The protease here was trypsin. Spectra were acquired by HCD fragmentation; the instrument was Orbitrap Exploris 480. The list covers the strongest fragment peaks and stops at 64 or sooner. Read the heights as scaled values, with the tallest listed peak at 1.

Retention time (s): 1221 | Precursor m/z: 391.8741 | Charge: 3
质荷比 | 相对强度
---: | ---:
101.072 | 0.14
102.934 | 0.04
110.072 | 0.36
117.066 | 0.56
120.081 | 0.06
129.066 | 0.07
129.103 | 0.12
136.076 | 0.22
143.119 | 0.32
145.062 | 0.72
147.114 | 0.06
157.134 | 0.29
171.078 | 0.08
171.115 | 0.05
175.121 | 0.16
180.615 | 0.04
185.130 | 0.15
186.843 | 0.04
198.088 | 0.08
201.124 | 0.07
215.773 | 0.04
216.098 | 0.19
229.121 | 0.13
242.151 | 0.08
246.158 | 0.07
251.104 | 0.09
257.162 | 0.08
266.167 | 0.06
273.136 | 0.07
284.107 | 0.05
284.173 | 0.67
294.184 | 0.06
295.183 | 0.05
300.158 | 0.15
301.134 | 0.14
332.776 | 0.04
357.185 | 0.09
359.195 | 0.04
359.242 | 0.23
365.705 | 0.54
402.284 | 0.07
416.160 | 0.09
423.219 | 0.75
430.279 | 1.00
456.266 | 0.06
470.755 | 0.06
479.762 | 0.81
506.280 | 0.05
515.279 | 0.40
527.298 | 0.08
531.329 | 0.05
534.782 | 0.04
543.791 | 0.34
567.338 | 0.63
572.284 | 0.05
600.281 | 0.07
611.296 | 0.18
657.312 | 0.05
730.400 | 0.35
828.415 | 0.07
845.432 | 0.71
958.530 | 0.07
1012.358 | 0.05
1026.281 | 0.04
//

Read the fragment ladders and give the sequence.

For precursor m/z 391.8741 and charge 3+: neutral mass 1172.600 Da.

y series from the C-terminal end, starting value H2O + H+ (19.018):
y1 175.121: +156.103 = R
y2 246.158: +71.037 = A
y3 359.242: +113.084 = L/I
y4 430.279: +71.037 = A
y5 567.338: +137.059 = H
y6 730.400: +163.062 = Y
y7 845.432: +115.032 = D
Delta (MH+ - last y): 328.18 = an unresolved gap

b series, read from the N-terminus, starting from a proton (1.007):
b2 145.062: +144.055 = a gap that fits G + S (order open)
b3 216.098: +71.036 = A

Across the two ladders, b 216.098 to the complement of y 845.432: 113.09 = L/I

These singly charged ions give only part of the sequence: <144.055>ALDYHALAR. L = Leu or Ile.

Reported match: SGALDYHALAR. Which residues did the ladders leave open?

SG weighs 144.053, for the gap of 144.055.
Its calculated mass is 1172.594 Da, and the precursor gives 1172.600.

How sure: almost certain, 99%
Peak annotations: internal GA-28 at 101.072 | H immonium at 110.072 | a2 at 117.066 | internal GA at 129.066 | Y immonium at 136.076 | b2 at 145.062 | internal AL-28 at 157.134 | y1 at 175.121 | internal AL at 185.130 | b3-18 at 198.088 | internal LD-28 at 201.124 | b3 at 216.098 | internal LD at 229.121 | internal GAL at 242.151 | y2 at 246.158 | internal YH-28 at 273.136 | y5^2 at 284.173 | internal ALD at 300.158 | internal YH at 301.134 | y3 at 359.242 | y6^2 at 365.705 | internal DYH at 416.160 | y7^2 at 423.219 | y4 at 430.279 | y8-18^2 at 470.755 | y8^2 at 479.762 | y9-18^2 at 506.280 | y9^2 at 515.279 | y10-18^2 at 534.782 | y10^2 at 543.791 | y5 at 567.338 | y6 at 730.400 | y7 at 845.432